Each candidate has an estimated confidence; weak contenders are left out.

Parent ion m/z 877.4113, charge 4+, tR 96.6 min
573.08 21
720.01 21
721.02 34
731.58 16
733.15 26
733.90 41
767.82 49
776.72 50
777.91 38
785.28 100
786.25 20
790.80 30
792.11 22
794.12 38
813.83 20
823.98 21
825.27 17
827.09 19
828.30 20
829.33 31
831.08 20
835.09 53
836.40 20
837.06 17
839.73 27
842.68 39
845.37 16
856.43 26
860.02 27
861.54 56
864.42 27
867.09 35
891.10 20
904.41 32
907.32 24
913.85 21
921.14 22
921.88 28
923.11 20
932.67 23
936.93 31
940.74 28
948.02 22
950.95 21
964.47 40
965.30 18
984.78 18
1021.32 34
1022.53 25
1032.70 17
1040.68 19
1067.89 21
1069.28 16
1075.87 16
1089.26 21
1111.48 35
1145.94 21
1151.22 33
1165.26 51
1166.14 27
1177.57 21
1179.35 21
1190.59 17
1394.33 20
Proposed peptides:
* IEFEQFLPMMQAISNN(+0.98)KDQGGYEDFVEGLR - 40%
* IEFEQFLPMMQAISNNKDQ(+0.98)GGYEDFVEGLR - 20%
* IEFEQFLPMMQAISN(+0.98)NKDQGGYEDFVEGLR - 15%
* IEFEQFLPMMQ(+0.98)AISNNKDQGGYEDFVEGLR - 10%
Too few site-determining ions to place the modification firmly.
Explained peaks (first sequence): y5 573.08; y8 964.47; y15^2+ 864.42; y16^2+ 921.14; y18^2+ 1021.32; b6 794.12; b7 907.32; b18^2+ 1069.28; b21^2+ 1190.59; y7 or y22^3+ 835.09; b11 or b24^2+ 1394.33; y8 M+1 965.30

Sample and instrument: Proteins were digested with trypsin. Ions fragmented via CID. Fragments were measured at unit resolution, so match them within 0.5 m/z.